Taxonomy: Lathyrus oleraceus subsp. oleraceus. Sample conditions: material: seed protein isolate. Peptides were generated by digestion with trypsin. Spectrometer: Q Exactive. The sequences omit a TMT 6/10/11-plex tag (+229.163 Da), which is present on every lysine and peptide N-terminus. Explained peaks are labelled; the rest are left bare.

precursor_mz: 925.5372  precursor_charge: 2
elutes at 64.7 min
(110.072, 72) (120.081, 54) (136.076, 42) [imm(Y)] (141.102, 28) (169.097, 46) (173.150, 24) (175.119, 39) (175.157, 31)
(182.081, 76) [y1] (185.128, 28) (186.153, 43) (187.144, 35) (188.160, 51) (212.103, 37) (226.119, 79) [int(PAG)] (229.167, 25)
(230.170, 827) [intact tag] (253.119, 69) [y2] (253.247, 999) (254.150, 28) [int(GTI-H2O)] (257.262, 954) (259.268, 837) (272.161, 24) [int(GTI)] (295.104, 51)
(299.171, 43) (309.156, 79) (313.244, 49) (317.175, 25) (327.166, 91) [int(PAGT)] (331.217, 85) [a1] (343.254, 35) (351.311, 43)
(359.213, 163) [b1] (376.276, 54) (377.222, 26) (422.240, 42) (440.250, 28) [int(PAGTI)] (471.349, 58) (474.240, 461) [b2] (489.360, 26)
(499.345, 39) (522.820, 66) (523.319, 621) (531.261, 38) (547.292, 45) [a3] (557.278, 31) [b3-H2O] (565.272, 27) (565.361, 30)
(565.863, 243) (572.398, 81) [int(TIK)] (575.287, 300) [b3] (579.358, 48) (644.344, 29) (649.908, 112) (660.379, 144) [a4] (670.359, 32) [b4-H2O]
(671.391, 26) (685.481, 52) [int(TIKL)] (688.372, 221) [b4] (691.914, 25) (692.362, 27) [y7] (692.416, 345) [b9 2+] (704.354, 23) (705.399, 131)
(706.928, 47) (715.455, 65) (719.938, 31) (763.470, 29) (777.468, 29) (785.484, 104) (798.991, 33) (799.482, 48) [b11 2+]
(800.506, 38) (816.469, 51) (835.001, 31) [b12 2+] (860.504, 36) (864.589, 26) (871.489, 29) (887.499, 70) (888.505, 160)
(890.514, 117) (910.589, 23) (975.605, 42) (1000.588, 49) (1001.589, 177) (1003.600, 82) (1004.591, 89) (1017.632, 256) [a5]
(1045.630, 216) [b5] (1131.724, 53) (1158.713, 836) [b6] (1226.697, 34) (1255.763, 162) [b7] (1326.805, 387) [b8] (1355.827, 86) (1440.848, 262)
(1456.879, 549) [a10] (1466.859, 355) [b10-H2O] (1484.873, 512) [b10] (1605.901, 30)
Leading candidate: EDTIKLPAGTIAY
Assignment confidence: 99%
Mods: only the fixed ones | Molecular formula: C79[13C]8H142N16[15N]2O25 | Monoisotopic mass: 1849.0603 Da | Precursor mass error: -0.2 ppm | Intensity explained: 48% | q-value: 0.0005 | Source protein: Cupin type-1 domain-containing protein (KIW84_055587, A0A9D4WZ10) | Measured neutral mass: 1849.060 Da | Order not fixed by the main ion series: none